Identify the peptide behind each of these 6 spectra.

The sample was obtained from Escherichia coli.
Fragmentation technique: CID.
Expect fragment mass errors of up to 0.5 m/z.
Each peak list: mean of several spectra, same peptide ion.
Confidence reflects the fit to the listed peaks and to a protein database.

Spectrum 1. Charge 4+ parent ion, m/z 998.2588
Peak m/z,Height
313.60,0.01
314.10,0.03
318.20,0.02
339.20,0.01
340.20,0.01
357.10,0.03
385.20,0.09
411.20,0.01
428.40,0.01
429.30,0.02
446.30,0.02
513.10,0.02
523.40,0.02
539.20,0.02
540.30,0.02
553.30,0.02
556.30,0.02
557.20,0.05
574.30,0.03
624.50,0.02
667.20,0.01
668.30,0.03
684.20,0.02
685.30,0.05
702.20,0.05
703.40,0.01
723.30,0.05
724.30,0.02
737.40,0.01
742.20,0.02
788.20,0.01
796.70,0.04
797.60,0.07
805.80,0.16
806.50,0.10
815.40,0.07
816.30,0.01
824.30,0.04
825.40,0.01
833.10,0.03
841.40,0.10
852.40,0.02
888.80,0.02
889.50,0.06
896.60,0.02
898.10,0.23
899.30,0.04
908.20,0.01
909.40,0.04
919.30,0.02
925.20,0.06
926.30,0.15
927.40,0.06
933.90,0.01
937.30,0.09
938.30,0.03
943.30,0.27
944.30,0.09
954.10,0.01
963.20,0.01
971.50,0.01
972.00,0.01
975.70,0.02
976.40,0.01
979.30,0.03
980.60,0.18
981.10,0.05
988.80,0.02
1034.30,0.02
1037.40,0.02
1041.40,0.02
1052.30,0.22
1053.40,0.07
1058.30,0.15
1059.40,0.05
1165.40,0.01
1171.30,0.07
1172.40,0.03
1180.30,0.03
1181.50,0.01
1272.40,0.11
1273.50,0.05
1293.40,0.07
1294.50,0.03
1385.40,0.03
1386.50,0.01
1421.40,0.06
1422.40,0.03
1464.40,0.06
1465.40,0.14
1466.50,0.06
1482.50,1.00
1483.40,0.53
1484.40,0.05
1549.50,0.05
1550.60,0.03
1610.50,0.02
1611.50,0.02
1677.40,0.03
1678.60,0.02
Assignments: 702.20 [y6], 805.80 [y14++], 815.40 [y7], 816.30 [y7 iso1], 841.40 [y15++], 898.10 [y16++], 925.20 [y8-H2O], 926.30 [y8-NH3], 927.40 [y8-NH3 iso1], 937.30 [a9], 943.30 [y8], 944.30 [y8 iso1], 1058.30 [y9], 1059.40 [y9 iso1], 1171.30 [y10], 1172.40 [y10 iso1], 1272.40 [y11], 1273.50 [y11 iso1], 1385.40 [y12], 1386.50 [y12 iso1], 1465.40 [a15 or y13-NH3], 1482.50 [y13], 1483.40 [y13 iso1], 1610.50 [y14], 1611.50 [y14 iso1]
ID: VSQM(ox)TALAM(ox)ALGLACASSWAAELAKPLTLDQLQQQNGK, very likely
Bonds covered: 11 of 37 | Species: Escherichia coli

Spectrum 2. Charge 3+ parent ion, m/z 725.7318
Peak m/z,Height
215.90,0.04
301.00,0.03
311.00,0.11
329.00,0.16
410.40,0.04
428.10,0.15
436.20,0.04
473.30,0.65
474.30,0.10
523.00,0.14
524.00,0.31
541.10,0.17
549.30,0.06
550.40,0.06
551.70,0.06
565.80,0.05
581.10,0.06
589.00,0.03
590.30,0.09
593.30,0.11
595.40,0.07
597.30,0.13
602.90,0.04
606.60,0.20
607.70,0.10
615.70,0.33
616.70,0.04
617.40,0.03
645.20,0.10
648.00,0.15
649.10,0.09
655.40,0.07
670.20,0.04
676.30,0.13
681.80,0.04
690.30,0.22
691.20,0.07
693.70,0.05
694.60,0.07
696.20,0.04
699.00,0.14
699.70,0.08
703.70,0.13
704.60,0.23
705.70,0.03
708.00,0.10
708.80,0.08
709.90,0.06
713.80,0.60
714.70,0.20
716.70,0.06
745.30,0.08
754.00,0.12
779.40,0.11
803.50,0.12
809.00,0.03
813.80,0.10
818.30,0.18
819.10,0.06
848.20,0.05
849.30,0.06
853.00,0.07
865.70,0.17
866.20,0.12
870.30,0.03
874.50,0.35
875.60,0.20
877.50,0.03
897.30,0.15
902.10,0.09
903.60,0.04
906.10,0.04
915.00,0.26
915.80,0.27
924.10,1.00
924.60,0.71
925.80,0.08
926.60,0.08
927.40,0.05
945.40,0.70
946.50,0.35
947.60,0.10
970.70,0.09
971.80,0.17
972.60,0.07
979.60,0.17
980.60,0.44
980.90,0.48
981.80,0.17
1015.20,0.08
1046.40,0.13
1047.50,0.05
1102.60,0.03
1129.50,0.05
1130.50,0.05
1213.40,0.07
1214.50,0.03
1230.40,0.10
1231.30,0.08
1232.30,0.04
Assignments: 215.90 [b2], 301.00 [a3], 311.00 [b3-H2O or y6++], 329.00 [b3], 428.10 [b4], 436.20 [y4], 473.30 [y9++], 524.00 [y10++], 541.10 [b5], 549.30 [y5], 597.30 [y11++], 615.70 [b11++], 754.00 [y14++], 813.80 [b15++], 818.30 [y15++], 848.20 [y8], 870.30 [b16++], 874.50 [y16++], 906.10 [b17++], 915.00 [y17-H2O++], 924.10 [y17++], 945.40 [y9], 946.50 [y9 iso1], 979.60 [b18++], 980.90 [y18++], 1046.40 [y10], 1047.50 [y10 iso1], 1129.50 [b10], 1230.40 [b11], 1231.30 [b11 iso1]
ID: NTIVIKPSEFTPNNAIAFAK, near certain
Bonds covered: 13 of 19 | Species: Escherichia coli

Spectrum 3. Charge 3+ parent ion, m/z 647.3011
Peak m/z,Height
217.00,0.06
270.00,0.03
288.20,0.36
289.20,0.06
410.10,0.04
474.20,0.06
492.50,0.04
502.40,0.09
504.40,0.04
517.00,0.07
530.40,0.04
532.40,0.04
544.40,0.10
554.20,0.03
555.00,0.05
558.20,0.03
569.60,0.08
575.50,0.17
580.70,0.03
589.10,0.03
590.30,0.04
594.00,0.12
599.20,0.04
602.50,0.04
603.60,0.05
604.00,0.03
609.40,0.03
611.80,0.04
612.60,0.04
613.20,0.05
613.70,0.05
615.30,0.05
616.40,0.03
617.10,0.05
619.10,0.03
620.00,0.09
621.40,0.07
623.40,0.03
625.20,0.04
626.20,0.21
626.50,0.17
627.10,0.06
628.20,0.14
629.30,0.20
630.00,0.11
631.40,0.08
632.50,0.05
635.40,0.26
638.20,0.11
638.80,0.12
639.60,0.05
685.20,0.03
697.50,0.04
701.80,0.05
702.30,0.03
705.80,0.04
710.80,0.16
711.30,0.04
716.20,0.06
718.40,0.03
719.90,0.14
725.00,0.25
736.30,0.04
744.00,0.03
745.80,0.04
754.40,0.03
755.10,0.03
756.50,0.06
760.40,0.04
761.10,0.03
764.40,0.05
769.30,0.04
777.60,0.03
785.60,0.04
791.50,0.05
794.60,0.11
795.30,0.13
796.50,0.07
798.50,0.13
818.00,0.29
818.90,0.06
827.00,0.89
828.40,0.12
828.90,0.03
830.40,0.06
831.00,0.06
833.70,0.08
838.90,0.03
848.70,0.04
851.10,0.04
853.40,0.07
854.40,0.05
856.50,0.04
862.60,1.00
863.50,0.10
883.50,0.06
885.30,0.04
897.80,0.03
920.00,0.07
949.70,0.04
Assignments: 288.20 [y2 or b3], 502.40 [y4], 544.40 [y9++], 575.50 [y15+++], 594.00 [y10++], 710.80 [b13-H2O++], 719.90 [b13++], 725.00 [y12++], 754.40 [b7], 798.50 [y13++], 818.00 [b15-H2O++ or y14-H2O++], 827.00 [y14++ or b15++], 853.40 [b8], 862.60 [y15++]
ID: TDAGM(ox)FDVSHM(ox)TIVDLR, near certain
Bonds covered: 6 of 16 | Species: Escherichia coli

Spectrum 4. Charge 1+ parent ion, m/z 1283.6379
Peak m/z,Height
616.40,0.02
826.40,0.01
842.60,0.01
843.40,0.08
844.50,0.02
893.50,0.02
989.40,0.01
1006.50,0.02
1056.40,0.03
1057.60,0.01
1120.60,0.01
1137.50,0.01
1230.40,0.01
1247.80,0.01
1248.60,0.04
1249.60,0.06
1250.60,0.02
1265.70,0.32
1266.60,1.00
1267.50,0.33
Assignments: 1056.40 [y9], 1057.60 [y9 iso1], 1265.70 [precursor-H2O], 1266.60 [precursor-NH3]
ID: QVYGNANLYNK, very likely
Bonds covered: 1 of 10 | Species: Escherichia coli

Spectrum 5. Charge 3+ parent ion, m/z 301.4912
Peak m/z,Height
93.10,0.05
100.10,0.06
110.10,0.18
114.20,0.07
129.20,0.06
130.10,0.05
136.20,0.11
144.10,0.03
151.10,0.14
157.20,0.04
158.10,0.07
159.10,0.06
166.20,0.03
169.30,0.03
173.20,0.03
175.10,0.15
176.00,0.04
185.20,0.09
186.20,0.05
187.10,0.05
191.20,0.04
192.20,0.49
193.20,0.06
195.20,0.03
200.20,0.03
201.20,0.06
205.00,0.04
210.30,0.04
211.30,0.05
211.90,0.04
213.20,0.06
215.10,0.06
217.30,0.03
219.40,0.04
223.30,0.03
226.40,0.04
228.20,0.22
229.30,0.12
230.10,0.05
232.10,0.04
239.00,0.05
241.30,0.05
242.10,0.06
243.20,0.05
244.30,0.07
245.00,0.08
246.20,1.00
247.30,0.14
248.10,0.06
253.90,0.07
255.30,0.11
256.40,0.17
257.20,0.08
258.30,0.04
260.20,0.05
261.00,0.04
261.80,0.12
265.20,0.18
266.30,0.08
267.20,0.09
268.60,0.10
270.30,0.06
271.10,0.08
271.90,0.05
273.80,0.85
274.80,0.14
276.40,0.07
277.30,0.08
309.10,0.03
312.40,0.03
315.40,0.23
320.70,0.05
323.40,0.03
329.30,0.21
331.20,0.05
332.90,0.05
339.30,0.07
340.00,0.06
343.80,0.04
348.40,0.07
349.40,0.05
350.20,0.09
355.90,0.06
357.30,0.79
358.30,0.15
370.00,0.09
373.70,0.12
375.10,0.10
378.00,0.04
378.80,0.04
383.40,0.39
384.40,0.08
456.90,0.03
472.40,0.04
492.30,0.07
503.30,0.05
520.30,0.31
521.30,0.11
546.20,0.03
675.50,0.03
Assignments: 110.10 [Imm-H], 129.20 [a1], 136.20 [Imm-Y], 175.10 [y1], 192.20 [y3++], 200.20 [a2], 228.20 [b2], 246.20 [y2], 273.80 [y4++], 357.30 [b3], 358.30 [b3 iso1], 373.70 [y6++], 383.40 [y3], 384.40 [y3 iso1], 520.30 [b4], 521.30 [b4 iso1]
ID: RAEYHAR, near certain
Bonds covered: 6 of 6 | Species: Escherichia coli

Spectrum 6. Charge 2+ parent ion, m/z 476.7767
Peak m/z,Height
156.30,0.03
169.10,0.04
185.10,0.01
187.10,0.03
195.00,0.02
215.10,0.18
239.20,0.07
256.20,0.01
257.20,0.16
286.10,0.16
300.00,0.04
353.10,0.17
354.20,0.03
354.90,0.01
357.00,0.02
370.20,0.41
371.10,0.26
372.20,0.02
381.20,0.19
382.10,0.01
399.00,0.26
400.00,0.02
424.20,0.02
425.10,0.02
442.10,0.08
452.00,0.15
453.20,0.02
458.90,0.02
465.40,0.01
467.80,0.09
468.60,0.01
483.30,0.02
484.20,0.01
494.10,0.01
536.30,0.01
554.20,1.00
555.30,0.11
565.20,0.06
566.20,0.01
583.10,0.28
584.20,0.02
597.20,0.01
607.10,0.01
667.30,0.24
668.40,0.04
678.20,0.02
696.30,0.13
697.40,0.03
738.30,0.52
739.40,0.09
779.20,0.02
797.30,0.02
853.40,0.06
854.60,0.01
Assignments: 187.10 [a2], 215.10 [b2], 239.20 [y2-H2O], 257.20 [y2], 286.10 [b3], 353.10 [y3-NH3], 354.20 [y3-NH3 iso1], 370.20 [y3], 381.20 [b4-H2O], 382.10 [b4-H2O iso1], 399.00 [b4], 400.00 [b4 iso1], 442.10 [a5], 452.00 [b5-H2O], 467.80 [precursor-H2O++], 554.20 [y5], 555.30 [y5 iso1], 565.20 [b6-H2O], 566.20 [b6-H2O iso1], 583.10 [b6], 584.20 [b6 iso1], 667.30 [y6], 696.30 [b7], 697.40 [b7 iso1], 738.30 [y7], 739.40 [y7 iso1], 797.30 [b8], 853.40 [y8], 854.60 [y8 iso1]
ID: VDALALITH, near certain
Bonds covered: 7 of 8 | Species: Escherichia coli